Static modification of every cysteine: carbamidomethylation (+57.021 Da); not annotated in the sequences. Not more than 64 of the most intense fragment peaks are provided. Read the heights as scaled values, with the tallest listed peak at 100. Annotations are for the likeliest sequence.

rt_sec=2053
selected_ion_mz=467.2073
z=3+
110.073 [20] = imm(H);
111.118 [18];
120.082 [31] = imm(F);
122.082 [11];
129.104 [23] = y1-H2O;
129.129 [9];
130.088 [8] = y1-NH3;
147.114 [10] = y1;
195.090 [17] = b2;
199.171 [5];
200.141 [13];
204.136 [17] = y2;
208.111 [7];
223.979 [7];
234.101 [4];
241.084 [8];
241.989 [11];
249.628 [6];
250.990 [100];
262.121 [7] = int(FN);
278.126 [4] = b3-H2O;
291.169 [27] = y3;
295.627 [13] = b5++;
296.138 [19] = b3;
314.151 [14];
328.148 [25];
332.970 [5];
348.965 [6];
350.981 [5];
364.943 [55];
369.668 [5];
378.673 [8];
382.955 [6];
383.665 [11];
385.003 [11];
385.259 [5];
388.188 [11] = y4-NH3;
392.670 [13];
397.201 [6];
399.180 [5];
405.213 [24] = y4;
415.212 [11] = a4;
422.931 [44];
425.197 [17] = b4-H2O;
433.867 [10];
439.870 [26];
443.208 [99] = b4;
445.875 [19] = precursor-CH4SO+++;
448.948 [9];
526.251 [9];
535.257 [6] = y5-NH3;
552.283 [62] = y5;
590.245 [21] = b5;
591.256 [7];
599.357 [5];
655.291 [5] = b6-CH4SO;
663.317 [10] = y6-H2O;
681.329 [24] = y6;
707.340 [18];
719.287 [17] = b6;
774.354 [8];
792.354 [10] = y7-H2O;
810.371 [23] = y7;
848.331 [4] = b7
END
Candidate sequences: {"HGTFM[+15.9949]EEFNSGK": "99%"}
PTMs: oxidation on M5; Elemental formula: C60H86N16O21S; Calculated monoisotopic mass: 1398.5874 Da; Matched intensity: 52%; Bond coverage: 10 of 11; From protein: Ubiquitin conjugation factor E4 B (UBE4B, O95155); Protein positions: 1010-1021; Neutral mass: 1398.600 Da; Order taken from the database: H1-G2

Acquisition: Taxon: Homo sapiens. Peptides were fragmented with HCD.